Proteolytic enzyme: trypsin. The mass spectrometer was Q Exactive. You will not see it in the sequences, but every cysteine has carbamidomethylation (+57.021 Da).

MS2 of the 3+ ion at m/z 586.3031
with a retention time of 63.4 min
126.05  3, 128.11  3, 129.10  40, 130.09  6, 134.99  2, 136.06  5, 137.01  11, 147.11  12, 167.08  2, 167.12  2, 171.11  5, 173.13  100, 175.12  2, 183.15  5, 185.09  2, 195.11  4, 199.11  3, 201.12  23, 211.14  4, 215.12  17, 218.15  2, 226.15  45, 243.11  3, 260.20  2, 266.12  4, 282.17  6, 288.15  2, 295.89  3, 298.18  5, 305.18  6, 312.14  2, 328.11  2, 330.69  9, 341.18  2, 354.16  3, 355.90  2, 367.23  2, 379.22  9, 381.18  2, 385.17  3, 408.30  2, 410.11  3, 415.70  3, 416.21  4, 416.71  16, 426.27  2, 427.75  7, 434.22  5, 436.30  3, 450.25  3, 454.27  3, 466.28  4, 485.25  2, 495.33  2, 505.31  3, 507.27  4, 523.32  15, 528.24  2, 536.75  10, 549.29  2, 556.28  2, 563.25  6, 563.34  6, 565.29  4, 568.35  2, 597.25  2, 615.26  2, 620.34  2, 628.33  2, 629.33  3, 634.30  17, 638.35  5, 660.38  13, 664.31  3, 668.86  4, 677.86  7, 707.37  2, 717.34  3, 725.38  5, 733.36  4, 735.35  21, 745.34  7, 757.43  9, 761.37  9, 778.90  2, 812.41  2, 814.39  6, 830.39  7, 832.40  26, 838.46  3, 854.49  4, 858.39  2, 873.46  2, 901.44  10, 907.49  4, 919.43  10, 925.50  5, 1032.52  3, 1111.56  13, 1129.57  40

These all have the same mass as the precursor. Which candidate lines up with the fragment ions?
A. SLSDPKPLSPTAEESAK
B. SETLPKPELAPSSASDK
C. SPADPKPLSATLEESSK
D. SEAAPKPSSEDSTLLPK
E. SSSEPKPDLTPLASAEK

Option A, SLSDPKPLSPTAEESAK. How many b and y ions does each candidate match? 20 for A, 1 for B, 2 for C, 2 for D and 1 for E.

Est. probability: 0.99
Annotated peaks: 129.10 is y1-H2O+; 130.09 is y1-NH3+; 147.11 is y1+; 167.08 is internal-SP-H2O; 171.11 is internal-PT-CO; 173.13 is a2+; 183.15 is internal-PL-CO; 185.09 is internal-SP; 199.11 is internal-PT; 201.12 is b2+; 211.14 is internal-PL; 218.15 is y2+; 226.15 is internal-PK; 288.15 is b3+; 298.18 is internal-PLS; 305.18 is y3+; 341.18 is internal-DPK; 385.17 is b4-H2O+; 416.71 is y8++; 426.27 is internal-KPLS; 523.32 is internal-PKPLS; 556.28 is y11-H2O++; 565.29 is y11++; 615.26 is internal-PTAEES; 620.34 is y12-H2O++; 628.33 is b6+; 629.33 is y12++; 634.30 is y6+; 668.86 is y13-H2O++; 677.86 is y13++; 707.37 is b7-H2O+; 717.34 is y7-H2O+; 725.38 is b7+; 735.35 is y7+; 761.37 is b15-H2O++; 778.90 is y15++; 814.39 is y8-H2O+; 832.40 is y8+; 838.46 is b8+; 907.49 is b9-H2O+; 919.43 is y9+; 925.50 is b9+; 1032.52 is y10+; 1111.56 is y11-H2O+; 1129.57 is y11+